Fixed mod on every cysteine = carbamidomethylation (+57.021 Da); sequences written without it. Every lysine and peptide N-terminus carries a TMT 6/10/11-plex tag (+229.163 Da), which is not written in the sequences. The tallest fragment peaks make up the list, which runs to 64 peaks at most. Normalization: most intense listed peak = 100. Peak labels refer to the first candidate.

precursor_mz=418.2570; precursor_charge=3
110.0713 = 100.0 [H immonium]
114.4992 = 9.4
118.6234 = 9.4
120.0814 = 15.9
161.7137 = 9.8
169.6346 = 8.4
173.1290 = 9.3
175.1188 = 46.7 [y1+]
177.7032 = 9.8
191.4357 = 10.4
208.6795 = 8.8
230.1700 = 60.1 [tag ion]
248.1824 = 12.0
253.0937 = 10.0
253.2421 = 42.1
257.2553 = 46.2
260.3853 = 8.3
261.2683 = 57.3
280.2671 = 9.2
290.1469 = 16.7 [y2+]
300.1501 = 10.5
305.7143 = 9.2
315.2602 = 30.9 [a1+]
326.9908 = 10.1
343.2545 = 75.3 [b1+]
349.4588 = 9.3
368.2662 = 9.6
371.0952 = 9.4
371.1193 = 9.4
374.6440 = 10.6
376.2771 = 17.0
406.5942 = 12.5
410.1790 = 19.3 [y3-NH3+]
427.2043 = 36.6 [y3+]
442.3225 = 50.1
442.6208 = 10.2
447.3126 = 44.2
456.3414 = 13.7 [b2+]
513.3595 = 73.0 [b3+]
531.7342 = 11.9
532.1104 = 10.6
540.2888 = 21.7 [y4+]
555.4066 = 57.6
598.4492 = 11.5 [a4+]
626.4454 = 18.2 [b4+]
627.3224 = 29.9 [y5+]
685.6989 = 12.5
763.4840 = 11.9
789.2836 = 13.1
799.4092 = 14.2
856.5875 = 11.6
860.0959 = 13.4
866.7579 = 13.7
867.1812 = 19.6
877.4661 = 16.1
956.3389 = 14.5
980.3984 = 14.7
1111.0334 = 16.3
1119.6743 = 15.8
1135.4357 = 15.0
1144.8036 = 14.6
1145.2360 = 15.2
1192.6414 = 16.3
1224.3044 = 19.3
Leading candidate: IIGLSLHDR (confidence 99%)
PTMs: only the fixed ones; Calculated mass: 1251.7502 Da; Share of listed intensity explained: 40%; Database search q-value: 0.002

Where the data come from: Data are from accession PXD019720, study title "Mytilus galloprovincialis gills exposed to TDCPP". Source organism: Mytilus galloprovincialis. The sample: run type: fraction series; material: gills; mixed conditions: control, solvent control (acetone) and TDCPP 10 µg/L at 7 and 28 days; extract: high pH reversed-phase peptide fraction; fraction: fraction 8. The proteins had been digested by trypsin. The data come from LTQ Orbitrap Elite.